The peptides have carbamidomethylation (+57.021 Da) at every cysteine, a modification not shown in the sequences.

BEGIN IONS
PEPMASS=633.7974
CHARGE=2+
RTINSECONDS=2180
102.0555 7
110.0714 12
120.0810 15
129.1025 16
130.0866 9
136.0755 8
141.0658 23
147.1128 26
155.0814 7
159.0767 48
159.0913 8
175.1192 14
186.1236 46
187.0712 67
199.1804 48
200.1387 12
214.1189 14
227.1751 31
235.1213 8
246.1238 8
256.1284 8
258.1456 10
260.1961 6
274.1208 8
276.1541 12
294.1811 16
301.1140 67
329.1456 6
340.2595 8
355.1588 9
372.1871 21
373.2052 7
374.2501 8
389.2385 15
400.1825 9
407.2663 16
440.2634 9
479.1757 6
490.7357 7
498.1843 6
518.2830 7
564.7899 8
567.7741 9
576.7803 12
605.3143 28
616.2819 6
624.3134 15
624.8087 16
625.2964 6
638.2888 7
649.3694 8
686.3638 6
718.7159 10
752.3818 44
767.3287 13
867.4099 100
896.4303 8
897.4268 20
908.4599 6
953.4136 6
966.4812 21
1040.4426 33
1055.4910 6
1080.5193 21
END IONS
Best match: GENVDFSELEK (0.99)
PTMs: none; Calculated monoisotopic mass: 1265.5776 Da; Error: +2.1 ppm; Explained intensity: 57%; Bonds covered: 9 of 10; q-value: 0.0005; Protein: (S)-3-amino-2-methylpropionate transaminase (PSYICH_LOCUS11877, A0A9P0D638); Protein's organism: Psylliodes chrysocephalus; Observed mass: 1265.580 Da
Labelled peaks:
102.0555 → Imm-E
120.0810 → Imm-F
129.1025 → y1-18
130.0866 → y1-17
147.1128 → y1
159.0767 → a2
186.1236 → internal NV-28
187.0712 → b2
214.1189 → internal NV
258.1456 → y2-18
276.1541 → y2
301.1140 → b3
329.1456 → internal NVD
372.1871 → a4
389.2385 → y3
400.1825 → b4
479.1757 → internal DFSE
498.1843 → b5-17
518.2830 → y4
605.3143 → y5
752.3818 → y6
867.4099 → y7
966.4812 → y8
1080.5193 → y9
Probable second peptide in the scan: LISWEEGNYR (2+), giving y1 175.1192, b2 227.1751, y5 638.2888, y6 767.3287, y7 953.4136, y8 1040.4426

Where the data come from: This one is from Psylliodes chrysocephalus. Sample details: material: whole body, adult females (pool of 4). Peptides were generated by digestion with trypsin. Precursors were fragmented using HCD; instrument: Q Exactive.